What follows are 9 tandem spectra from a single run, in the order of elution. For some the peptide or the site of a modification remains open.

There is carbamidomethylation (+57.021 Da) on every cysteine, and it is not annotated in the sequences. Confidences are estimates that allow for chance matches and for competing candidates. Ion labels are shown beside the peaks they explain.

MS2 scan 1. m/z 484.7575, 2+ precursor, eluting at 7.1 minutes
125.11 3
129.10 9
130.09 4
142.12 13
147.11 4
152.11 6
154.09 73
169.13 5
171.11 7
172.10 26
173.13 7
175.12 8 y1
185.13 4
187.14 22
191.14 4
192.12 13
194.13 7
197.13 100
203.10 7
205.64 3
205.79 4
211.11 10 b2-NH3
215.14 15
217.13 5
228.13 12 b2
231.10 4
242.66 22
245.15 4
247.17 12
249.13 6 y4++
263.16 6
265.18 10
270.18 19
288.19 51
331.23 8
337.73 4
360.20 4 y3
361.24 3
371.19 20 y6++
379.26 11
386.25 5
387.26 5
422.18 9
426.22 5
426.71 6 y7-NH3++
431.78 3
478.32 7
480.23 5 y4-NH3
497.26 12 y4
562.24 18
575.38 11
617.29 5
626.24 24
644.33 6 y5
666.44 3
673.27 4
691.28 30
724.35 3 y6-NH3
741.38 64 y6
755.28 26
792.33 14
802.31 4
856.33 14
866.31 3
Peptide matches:
1. VQPFHQGR 99%
Mods: none | Calculated monoisotopic mass: 967.4988 Da | Neutral mass: 967.500 Da

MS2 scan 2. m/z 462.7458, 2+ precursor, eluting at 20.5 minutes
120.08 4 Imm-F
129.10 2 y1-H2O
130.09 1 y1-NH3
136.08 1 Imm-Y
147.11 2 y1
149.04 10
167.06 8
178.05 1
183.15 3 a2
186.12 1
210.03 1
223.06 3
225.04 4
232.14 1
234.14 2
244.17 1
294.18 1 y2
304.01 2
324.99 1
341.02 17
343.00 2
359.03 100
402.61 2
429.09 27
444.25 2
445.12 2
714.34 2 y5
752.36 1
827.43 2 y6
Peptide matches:
1. PLEYQFK 75%
Neutral mass: 923.477 Da

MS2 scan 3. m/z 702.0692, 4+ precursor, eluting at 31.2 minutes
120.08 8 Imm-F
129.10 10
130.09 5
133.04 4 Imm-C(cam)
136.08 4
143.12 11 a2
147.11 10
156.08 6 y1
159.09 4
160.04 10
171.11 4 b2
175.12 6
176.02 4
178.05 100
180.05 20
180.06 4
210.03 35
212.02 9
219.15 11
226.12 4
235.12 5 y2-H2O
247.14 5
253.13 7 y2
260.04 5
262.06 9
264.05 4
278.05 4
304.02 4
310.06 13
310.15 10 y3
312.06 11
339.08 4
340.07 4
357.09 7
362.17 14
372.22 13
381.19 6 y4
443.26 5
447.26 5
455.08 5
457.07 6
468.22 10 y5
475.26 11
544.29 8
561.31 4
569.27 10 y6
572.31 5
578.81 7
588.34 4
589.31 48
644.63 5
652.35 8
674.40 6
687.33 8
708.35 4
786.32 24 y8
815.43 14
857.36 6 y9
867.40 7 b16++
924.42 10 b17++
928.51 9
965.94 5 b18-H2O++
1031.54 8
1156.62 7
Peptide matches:
1. GLTEGLHGFHVHEFGDNTAGCTSAGPH 90%
Mods: only the fixed ones | Calculated monoisotopic mass: 2804.2361 Da | Neutral mass: 2804.248 Da

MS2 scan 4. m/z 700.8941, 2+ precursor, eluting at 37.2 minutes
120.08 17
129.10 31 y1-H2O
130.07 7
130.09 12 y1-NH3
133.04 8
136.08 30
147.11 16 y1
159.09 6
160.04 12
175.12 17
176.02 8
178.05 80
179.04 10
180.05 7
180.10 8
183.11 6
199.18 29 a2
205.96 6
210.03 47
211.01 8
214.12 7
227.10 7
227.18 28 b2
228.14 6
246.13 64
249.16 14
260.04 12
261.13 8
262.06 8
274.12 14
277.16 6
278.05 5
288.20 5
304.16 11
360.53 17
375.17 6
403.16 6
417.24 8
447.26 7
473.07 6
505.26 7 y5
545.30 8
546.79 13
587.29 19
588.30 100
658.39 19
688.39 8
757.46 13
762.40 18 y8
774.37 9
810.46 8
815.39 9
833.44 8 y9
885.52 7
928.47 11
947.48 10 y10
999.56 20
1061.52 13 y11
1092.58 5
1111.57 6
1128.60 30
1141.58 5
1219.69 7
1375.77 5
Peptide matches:
1. LLINNAGSLGDVSK 90%
Mods: none | Calculated monoisotopic mass: 1399.7671 Da | Neutral mass: 1399.774 Da

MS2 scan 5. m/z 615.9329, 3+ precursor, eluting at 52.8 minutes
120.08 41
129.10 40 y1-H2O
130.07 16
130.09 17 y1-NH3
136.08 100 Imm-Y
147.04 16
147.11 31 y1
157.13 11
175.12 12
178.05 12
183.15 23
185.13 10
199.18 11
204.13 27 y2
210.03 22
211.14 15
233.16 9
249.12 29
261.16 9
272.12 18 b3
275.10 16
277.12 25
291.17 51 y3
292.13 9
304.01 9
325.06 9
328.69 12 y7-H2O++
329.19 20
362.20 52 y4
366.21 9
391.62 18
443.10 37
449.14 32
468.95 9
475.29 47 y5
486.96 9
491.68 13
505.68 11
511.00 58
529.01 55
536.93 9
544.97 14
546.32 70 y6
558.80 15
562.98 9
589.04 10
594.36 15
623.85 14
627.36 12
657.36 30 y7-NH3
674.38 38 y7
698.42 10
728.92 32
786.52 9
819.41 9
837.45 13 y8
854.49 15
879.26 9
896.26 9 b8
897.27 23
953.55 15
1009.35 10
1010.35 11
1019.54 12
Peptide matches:
1. GDVVNQDDLYQALASGK with an iron(III) ion in place of three protons (+52.911 Da); the site is not settled 90%
Neutral mass: 1844.777 Da

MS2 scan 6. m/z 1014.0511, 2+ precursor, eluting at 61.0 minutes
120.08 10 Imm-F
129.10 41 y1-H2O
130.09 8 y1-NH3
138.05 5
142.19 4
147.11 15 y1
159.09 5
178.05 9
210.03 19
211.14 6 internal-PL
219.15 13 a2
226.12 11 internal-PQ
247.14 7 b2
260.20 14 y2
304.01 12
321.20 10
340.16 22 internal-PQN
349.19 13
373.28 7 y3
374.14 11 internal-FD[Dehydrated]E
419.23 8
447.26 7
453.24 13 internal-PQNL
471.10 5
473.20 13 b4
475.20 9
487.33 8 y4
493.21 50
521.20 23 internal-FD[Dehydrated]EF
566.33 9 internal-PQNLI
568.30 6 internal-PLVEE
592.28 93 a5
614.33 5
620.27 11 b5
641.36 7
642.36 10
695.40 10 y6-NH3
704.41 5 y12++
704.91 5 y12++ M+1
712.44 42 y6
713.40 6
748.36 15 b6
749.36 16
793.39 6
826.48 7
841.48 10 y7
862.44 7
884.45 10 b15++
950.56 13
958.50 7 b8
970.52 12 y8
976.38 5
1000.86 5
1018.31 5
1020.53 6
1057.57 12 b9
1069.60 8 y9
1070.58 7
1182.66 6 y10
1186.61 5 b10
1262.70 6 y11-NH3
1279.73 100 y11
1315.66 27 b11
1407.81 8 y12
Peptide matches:
1. VFD[Dehydrated]EFKPLVEEPQNLIK 50%
2. VFDE[Dehydrated]FKPLVEEPQNLIK 40%
Localization is not certain.
Neutral mass: 2026.088 Da

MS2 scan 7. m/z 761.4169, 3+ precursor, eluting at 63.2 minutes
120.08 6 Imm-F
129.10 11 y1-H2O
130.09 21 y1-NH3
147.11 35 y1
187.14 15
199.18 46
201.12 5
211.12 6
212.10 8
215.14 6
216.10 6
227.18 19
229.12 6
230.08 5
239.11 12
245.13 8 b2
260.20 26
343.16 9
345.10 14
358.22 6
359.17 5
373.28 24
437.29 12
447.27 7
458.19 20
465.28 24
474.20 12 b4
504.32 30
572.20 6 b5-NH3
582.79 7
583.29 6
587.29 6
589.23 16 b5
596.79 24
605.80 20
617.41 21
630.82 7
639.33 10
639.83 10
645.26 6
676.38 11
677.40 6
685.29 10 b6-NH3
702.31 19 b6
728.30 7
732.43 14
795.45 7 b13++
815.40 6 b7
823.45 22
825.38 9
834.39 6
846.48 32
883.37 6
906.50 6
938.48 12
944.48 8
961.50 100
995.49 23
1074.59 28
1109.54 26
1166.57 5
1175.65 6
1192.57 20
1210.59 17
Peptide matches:
1. FPDNDLLRHLRLVTQDAEK with an M+2 precursor 85%
Mods: none | Calculated monoisotopic mass: 2279.2022 Da | Neutral mass: 2281.229 Da (M+2 peak)

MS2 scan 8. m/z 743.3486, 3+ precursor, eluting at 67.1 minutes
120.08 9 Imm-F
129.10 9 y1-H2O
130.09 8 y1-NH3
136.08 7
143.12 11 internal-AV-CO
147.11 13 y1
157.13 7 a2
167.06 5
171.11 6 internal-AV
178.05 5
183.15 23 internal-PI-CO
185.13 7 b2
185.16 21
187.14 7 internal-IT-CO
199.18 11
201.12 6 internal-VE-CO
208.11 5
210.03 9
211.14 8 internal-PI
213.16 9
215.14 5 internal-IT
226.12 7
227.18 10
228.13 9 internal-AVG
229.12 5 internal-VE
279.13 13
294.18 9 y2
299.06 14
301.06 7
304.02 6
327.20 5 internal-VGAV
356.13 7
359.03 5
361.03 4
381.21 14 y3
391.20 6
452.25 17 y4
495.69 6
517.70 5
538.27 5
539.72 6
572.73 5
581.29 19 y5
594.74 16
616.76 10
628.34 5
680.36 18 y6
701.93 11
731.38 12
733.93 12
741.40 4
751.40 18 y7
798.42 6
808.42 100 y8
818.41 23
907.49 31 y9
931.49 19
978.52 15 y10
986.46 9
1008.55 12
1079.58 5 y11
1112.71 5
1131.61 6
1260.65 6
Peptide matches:
1. LAPITSDPTEATAVGAVEASFK and an iron(III) ion in place of three protons (+52.911 Da), position not fixed by the fragments 90%
Neutral mass: 2227.024 Da

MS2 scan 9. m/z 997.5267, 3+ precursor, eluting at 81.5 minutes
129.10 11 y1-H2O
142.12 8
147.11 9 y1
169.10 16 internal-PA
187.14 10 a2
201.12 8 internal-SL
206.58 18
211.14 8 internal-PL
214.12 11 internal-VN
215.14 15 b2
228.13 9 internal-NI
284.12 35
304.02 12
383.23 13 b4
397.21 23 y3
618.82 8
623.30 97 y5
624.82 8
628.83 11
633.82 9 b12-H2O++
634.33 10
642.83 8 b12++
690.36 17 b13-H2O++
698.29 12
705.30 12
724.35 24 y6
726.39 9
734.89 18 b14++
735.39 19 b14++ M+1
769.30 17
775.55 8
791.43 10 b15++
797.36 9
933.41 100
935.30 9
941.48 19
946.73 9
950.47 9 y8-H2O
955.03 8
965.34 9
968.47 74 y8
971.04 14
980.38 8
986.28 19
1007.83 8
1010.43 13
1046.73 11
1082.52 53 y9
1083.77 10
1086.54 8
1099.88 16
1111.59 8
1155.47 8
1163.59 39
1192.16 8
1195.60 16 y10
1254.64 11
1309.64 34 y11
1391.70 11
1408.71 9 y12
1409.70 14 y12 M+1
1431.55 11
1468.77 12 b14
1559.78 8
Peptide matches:
1. LTPAPLKDEMTSLALVNINPFTPESYK with an M+1 precursor 99%
Mods: none | Calculated monoisotopic mass: 2988.5518 Da | Neutral mass: 2989.558 Da (M+1 peak)

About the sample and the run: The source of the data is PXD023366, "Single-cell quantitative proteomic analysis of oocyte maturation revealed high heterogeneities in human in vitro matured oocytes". The origin of the sample is Homo sapiens. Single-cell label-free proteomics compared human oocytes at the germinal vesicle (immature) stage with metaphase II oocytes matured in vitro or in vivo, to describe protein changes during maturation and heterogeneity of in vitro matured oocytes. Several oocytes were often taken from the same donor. Single oocytes lysed in RapiGest, reduced with DTT, alkylated with iodoacetamide, digested with trypsin, desalted on StageTips; label-free LC-MS/MS on a Q Exactive HF. Experimental condition: material: oocyte (single cell); time: metaphase II; treatment: in vitro maturation. Enzyme used for proteolysis: trypsin. Mass spectrometer Q Exactive HF, fragmentation HCD.